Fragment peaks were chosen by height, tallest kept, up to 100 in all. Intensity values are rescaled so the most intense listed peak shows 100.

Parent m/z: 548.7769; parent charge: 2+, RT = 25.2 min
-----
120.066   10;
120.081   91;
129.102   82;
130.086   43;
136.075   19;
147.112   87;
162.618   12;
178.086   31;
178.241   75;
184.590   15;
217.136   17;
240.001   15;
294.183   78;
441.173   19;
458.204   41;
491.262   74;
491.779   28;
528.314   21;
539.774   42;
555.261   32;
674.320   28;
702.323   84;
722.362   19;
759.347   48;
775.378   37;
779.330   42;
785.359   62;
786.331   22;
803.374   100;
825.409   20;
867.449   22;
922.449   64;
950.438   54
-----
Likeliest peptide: DRGEPFTFK (99%)
Chemical formula: C50H73N13O15; Theoretical neutral mass: 1095.5349 Da; Precursor error: +4.0 ppm; Explained intensity: 72%; Bonds covered: 7 of 8; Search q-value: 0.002; Measured neutral mass: 1095.539 Da
Fragment annotation:
m/z 147.112: y1 +K
m/z 294.183: y2 +F
m/z 825.409: y7
m/z 491.262: y8 2+ +R
m/z 458.204: b4
m/z 555.261: b5 +P
m/z 702.323: b6 +F
m/z 803.374: b7 +T
m/z 950.438: b8 +F
m/z 129.102: y1-H2O
m/z 130.086: y1-NH3
m/z 441.173: b4-NH3
m/z 785.359: b7-H2O
m/z 786.331: b7-NH3
m/z 775.378: a7
m/z 922.449: a8
m/z 539.774: precursor-H2O 2+
m/z 120.081: Imm-F

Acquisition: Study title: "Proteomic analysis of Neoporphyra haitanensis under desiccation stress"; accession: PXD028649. Origin (species): Pyropia haitanensis. Conditions of this sample: material: thalli; treatment: hydrated (control). The peptides come from proteins digested with trypsin. For these measurements the instrument was Orbitrap Fusion Lumos and fragmentation was done by HCD.